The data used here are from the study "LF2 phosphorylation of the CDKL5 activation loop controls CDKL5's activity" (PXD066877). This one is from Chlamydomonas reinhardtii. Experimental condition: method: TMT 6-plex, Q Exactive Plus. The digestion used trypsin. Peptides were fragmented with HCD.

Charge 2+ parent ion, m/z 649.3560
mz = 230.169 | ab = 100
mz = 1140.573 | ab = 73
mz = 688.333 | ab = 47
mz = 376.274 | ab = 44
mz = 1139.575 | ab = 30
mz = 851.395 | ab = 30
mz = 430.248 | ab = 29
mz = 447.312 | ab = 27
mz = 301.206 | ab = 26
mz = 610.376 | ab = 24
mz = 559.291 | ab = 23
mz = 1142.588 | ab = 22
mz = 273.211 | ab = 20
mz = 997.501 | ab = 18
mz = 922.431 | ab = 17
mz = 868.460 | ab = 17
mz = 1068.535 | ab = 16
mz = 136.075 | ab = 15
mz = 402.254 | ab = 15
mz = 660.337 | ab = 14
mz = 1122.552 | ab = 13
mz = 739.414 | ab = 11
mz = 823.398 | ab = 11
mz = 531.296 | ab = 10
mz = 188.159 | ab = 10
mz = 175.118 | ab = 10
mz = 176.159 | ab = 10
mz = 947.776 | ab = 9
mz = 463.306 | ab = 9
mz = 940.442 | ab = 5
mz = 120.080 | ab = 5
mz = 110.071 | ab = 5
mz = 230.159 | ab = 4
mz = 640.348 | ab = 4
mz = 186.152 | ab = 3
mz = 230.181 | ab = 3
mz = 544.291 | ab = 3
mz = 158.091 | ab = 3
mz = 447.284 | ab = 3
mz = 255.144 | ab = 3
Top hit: (tmt)-AEEQ(deam)YAK(tmt)
Confidence: secure, 99%
Mods: a TMT 6/10/11-plex tag on the N-terminus, deamidation on Q4 and a TMT 6/10/11-plex tag on K7
Formula: C52[13C]8H94N10[15N]2O19
Mass error: +0.6 ppm
Share of listed intensity explained: 68%
Bonds covered: 6 of 6
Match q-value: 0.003
From protein: Adenosylhomocysteinase (CHLRE_03g204250v5, A8IXE0)
Taxon: Chlamydomonas reinhardtii
Measured neutral mass: 1296.697 Da
Order taken from the database: none
Marked peaks: 230.169 -> whole tag | 688.333 -> b4 | 376.274 -> y1 | 851.395 -> b5 | 430.248 -> b2 | 447.312 -> y2 | 301.206 -> b1 | 610.376 -> y3 | 559.291 -> b3 | 273.211 -> a1 | 997.501 -> y6 | 922.431 -> b6 | 868.460 -> y5 | 136.075 -> immonium Y | 402.254 -> a2 | 660.337 -> a4 | 739.414 -> y4 | 823.398 -> a5 | 531.296 -> a3 | 640.348 -> p-18^2+